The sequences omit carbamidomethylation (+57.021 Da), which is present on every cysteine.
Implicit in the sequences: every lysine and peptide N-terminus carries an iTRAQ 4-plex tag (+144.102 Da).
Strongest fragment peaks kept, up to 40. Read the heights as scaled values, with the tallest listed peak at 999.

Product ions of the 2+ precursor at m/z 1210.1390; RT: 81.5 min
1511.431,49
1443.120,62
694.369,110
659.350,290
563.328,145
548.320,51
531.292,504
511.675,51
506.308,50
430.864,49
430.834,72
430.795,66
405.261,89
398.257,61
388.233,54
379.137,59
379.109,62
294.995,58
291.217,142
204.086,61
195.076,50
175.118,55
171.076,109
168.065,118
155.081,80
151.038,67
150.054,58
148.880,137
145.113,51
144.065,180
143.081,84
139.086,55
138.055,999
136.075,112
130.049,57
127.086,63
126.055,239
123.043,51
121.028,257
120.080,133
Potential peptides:
  LGTDQPLDQATISLQMGTNK - strong, 90%
Chemical formula: C97[13C]6H175N27[15N]2O35S; Calculated mass: 2418.2668 Da; Precursor mass error: -1.4 ppm; Cleavages seen: 7 of 19; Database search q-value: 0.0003; Protein match: Calponin-1 (CNN1, P51911); Position in protein: 193-212; Taxon: Homo sapiens; Stretches of unproven order: L1-D4, P6-Q15
Ions assigned: 291.217 is y1, 405.261 is y2, 506.308 is y3, 563.328 is y4, 694.369 is y5, 531.292 is b4, 659.350 is b5, 388.233 is y2-NH3, 398.257 is b3-H2O

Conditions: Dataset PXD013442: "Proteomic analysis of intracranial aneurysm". Sample origin: Homo sapiens. The study examines the proteomic basis of intracranial aneurysm formation, rupture and subsequent cerebral vasospasm. Pooled brain vessel tissue and serum from three patient subgroups with intracranial aneurysm and a control group without cerebrovascular disorder were compared by iTRAQ labelling, with each run holding all four groups. Recorded for this sample: material: brain vessel tissue; groups in itraq mix: control and three intracranial aneurysm subgroups (pooled). The digestion used trypsin. MS instrument: LTQ Orbitrap | fragmentation: HCD.